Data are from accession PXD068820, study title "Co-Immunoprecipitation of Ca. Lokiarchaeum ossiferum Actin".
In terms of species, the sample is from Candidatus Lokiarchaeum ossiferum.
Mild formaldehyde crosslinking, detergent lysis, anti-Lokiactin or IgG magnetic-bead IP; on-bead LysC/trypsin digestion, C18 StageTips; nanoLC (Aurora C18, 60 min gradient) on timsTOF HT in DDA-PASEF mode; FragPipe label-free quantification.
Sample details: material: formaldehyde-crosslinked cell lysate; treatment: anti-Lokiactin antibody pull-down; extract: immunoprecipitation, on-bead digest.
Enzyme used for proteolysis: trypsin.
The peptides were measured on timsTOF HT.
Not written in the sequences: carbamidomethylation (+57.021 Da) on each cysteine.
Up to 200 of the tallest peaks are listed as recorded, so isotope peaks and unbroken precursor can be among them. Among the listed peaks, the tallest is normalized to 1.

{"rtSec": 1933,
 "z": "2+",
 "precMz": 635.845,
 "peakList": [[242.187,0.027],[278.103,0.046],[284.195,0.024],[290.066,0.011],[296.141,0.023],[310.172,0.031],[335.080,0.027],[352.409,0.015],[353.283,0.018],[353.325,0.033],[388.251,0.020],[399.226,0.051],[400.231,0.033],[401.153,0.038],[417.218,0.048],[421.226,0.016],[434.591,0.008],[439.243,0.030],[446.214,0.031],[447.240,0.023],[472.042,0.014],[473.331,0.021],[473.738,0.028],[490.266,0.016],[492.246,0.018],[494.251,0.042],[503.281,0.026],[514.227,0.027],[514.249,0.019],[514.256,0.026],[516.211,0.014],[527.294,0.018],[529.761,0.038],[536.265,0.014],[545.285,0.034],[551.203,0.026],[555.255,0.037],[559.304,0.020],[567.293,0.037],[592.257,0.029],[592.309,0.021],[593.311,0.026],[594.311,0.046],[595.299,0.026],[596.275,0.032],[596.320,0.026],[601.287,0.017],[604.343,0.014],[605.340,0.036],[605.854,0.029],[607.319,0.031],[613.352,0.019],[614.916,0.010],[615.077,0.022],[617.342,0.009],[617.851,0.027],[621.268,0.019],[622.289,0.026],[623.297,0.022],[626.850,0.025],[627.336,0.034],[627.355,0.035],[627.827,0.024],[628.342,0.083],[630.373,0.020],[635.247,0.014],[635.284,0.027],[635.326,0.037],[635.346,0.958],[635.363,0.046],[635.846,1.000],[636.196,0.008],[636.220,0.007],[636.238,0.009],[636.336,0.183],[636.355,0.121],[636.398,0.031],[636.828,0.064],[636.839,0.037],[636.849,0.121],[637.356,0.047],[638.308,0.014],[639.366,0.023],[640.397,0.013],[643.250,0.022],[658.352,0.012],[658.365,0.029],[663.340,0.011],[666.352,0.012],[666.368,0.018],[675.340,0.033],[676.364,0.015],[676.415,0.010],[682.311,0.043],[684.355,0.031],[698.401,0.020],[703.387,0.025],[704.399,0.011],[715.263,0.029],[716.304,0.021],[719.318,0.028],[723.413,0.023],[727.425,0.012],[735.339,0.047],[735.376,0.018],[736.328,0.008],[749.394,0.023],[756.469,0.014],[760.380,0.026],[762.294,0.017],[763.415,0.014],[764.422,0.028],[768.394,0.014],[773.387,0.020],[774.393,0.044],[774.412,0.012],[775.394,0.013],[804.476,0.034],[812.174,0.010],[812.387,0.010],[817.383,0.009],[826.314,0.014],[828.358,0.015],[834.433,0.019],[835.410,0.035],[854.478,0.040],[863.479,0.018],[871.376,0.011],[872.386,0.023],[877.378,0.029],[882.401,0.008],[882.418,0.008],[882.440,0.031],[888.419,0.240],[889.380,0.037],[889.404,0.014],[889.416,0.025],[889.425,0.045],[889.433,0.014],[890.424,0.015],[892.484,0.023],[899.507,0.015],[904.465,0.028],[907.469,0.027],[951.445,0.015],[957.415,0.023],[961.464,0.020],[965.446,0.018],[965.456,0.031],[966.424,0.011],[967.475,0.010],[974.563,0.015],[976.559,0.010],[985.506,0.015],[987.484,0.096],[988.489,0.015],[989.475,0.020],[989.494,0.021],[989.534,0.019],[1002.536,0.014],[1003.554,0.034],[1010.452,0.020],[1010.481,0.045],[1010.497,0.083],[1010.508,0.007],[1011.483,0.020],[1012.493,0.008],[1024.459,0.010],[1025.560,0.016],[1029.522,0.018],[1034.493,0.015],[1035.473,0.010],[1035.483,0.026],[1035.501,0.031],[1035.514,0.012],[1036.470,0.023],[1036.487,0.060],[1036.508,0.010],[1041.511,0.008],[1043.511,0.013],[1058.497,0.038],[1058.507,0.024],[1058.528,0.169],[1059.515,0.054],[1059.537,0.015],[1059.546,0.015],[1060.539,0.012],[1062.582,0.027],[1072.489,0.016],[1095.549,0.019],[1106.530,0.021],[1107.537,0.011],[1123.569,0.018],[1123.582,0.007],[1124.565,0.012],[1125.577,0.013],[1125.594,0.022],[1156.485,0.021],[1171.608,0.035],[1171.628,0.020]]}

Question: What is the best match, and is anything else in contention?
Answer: VLAVDDIQNQR
Estimated confidence: 0.99

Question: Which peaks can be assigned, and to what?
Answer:
417.218: y(3)
545.285: y(4)
658.365: y(5)
773.387: y(6)
888.419: y(7)
987.484: y(8)
494.251: y(8)++
1058.528: y(9)
529.761: y(9)++
1171.608: y(10)
284.195: b(3)
854.478: b(8)
871.376: y(7)-NH3
1041.511: y(9)-NH3
595.299: b(6)-H2O
627.336: prec-NH3++
635.846: prec++
399.226: int. LAVD
889.416: y(7) isotope
890.424: y(7) 2nd isotope
988.489: y(8) isotope
1059.537: y(9) isotope
1060.539: y(9) 2nd isotope